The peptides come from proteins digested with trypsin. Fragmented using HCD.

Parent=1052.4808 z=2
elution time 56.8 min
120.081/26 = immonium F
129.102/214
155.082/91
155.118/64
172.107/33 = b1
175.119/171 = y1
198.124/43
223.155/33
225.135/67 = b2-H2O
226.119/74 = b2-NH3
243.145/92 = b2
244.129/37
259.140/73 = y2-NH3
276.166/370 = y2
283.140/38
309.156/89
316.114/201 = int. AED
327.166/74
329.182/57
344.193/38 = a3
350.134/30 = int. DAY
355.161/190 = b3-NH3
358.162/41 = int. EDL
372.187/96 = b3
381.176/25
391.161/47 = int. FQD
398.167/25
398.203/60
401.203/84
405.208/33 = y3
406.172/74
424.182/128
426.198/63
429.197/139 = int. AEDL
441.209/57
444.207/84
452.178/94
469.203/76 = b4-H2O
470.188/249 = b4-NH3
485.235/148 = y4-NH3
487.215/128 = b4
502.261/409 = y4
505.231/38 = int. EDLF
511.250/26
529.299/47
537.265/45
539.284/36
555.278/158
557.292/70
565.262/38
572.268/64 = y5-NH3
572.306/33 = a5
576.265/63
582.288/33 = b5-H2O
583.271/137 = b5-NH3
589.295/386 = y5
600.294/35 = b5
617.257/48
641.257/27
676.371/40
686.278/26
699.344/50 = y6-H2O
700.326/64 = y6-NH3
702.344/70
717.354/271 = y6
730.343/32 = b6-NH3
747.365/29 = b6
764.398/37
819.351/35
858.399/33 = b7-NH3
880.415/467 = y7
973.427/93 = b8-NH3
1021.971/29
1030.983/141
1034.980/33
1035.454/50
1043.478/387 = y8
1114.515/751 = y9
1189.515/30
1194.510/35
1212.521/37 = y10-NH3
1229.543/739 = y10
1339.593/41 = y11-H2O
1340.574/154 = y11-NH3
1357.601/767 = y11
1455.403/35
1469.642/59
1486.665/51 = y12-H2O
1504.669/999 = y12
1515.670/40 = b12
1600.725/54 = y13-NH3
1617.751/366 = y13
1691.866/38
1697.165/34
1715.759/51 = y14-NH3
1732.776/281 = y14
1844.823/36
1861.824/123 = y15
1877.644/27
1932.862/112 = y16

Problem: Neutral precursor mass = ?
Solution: Evaluating 2 × (m/z − 1.00728) gives 2102.947 Da.

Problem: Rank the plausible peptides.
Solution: {"(carb)-KAEDLFQDAYYQSPETR": "near certain"}

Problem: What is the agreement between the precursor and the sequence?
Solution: The calculated m/z is 1052.4845, so the error is -3.5 ppm.